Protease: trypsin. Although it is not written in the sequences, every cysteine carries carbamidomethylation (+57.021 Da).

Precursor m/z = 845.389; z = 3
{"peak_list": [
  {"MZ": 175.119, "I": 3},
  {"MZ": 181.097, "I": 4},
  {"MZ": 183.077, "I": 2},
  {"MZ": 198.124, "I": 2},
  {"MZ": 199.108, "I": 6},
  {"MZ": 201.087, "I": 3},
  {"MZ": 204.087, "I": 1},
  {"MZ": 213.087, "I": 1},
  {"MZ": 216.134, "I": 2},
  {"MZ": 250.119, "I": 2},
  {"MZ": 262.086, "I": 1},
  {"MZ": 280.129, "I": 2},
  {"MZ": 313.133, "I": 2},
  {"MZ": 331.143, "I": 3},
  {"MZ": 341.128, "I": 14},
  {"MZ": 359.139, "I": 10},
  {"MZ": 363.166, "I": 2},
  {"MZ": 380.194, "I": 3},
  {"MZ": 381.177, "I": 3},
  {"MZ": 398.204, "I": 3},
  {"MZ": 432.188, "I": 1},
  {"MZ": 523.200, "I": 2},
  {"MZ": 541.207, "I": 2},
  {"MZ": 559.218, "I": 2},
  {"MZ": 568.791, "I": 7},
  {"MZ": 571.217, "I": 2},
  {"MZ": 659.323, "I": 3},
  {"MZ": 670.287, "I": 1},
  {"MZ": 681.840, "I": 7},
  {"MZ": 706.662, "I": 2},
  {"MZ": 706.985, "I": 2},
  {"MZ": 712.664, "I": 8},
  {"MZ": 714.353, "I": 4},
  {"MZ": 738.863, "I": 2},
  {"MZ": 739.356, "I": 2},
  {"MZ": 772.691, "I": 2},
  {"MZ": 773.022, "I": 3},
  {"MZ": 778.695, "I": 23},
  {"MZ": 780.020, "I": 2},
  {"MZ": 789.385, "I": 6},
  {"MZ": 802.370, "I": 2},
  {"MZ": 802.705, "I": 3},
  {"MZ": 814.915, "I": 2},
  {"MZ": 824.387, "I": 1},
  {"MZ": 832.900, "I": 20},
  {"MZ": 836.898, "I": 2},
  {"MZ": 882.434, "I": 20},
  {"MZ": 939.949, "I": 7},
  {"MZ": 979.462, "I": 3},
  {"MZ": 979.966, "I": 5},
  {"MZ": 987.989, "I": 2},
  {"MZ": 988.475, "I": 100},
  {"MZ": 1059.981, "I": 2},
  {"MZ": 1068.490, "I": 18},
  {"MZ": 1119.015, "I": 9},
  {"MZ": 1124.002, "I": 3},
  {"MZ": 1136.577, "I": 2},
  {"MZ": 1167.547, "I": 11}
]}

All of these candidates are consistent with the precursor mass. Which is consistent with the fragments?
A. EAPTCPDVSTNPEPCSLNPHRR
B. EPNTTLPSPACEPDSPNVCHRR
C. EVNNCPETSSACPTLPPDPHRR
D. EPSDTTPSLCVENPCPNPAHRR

A (EAPTCPDVSTNPEPCSLNPHRR).

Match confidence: firm, 99%
Peaks accounted for: y1 175.119, internal-PT-18 181.097, b2-18 183.077, internal-PT 199.108, b2 201.087, internal-PD 213.087, internal-TC 262.086, b3-18 280.129, internal-PTC-18 341.128, internal-PTC 359.139, b4-18 381.177, b5-18 541.207, b5 559.218, y9^2+ 568.791, internal-PTCPD 571.217, internal-PTCPDV 670.287, y11^2+ 681.840, y12^2+ 738.863, y20^3+ 778.695, y13^2+ 789.385, y21^3+ 802.370, y21^3+ iso1 802.705, y14-17^2+ 824.387, y14^2+ 832.900, y15^2+ 882.434, y16^2+ 939.949, y17-18^2+ 979.462, y17-17^2+ 979.966, y17^2+ 988.475, y18-17^2+ 1059.981, y18^2+ 1068.490, y19^2+ 1119.015, y9 1136.577, y20^2+ 1167.547